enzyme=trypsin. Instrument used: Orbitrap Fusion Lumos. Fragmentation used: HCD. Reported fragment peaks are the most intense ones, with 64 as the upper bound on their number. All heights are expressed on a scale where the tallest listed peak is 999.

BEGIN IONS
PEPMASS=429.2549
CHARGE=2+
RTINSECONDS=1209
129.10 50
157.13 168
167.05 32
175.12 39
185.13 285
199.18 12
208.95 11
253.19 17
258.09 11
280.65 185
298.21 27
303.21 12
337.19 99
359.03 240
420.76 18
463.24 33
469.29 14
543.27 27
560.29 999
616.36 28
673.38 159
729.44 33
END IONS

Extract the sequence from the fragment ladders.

The precursor at m/z 429.2549 with charge 2+ has a neutral mass of 856.495 Da.

Reading from the C-terminal end, the y series starts at water plus a proton (19.018):
y1 175.12: +156.10 = R
y2 303.21: +128.09 = K
y3 463.24: +160.03 = C(+57.02)
y4 560.29: +97.05 = P
y5 673.38: +113.09 = L/I
Beyond the last y ion, up to the whole peptide (MH+): 184.12 = possibly A + L/I (order not shown)

b series, read from the N-terminus, starting from a proton (1.007):
b2 185.13: +184.12 = possibly A + L/I (order not shown)
b3 298.21: +113.08 = L/I

That gives [184.12 Da]LPC(cam)KR; these steps do not settle the rest. Mass does not tell L from I, so L stands for either.

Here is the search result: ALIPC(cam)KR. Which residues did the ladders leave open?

The gap of 184.12 is AL, calculated 184.121.
The whole peptide comes to 856.495 Da, against 856.495 measured.

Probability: 99%
Matched peaks: {"a_2": 157.13, "y_1": 175.12, "b_2": 185.13, "int PC(cam)": 258.09, "y_4^2": 280.65, "b_3": 298.21, "y_2": 303.21, "y_5^2": 337.19, "y_3": 463.24, "y_4-17": 543.27, "y_4": 560.29, "y_5": 673.38}